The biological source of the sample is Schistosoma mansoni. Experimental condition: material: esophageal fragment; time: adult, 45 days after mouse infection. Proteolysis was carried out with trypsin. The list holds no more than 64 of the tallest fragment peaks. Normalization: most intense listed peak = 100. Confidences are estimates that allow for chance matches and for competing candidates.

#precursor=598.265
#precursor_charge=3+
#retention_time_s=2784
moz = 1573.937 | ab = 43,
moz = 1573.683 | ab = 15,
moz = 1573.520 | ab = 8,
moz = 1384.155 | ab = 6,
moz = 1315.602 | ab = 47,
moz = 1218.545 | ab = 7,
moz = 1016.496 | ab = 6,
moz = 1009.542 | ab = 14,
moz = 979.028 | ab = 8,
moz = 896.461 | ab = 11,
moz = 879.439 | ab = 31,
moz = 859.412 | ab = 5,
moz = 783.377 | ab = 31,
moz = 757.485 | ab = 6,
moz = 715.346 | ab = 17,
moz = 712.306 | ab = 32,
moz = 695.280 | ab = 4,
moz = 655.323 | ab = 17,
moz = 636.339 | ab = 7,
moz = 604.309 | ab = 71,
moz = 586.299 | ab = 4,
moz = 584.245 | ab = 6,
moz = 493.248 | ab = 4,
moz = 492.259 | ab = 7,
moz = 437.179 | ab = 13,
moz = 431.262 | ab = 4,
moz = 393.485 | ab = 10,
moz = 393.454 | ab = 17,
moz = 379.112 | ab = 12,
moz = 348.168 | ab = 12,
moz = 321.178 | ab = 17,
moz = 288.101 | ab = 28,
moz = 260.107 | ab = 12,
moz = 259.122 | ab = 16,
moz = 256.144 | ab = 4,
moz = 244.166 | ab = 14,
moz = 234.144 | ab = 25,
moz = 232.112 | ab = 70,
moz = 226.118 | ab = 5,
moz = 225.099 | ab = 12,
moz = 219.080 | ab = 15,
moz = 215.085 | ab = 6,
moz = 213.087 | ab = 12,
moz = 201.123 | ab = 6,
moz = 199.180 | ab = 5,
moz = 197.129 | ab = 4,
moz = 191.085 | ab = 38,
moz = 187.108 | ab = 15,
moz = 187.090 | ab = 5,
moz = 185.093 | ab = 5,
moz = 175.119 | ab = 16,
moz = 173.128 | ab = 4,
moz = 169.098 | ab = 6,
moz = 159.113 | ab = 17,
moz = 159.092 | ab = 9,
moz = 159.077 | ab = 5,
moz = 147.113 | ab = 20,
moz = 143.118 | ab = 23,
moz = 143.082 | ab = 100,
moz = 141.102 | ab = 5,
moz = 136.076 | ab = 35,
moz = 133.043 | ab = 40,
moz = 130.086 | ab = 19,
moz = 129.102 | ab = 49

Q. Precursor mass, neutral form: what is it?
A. Evaluating 3 × (m/z − 1.00728) gives 1791.773 Da.

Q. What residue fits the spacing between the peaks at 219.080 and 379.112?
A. Gap 160.032: cysteine (C) with carbamidomethylation, residue mass 160.031.

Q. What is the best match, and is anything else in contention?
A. SMC(+57.02)VPDSHFQPWSSK
Conf.: 99%

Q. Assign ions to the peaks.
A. y1+ at 147.113, y2+ at 234.144, y3+ at 321.178, y5+ at 604.309, y7+ at 879.439, y8+ at 1016.496, y10+ at 1218.545, y11+ at 1315.602, b2+ at 219.080, b3+ at 379.112, y1-H2O+ at 129.102, y1-NH3+ at 130.086, y5-H2O+ at 586.299, y6-NH3+ at 715.346, a2+ at 191.085, int. PDSH at 437.179, int. PDSHF at 584.245, int. PDSHFQ at 712.306, immonium C(cam) at 133.043, immonium W at 159.092

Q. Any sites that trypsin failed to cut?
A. Missed sites: 0.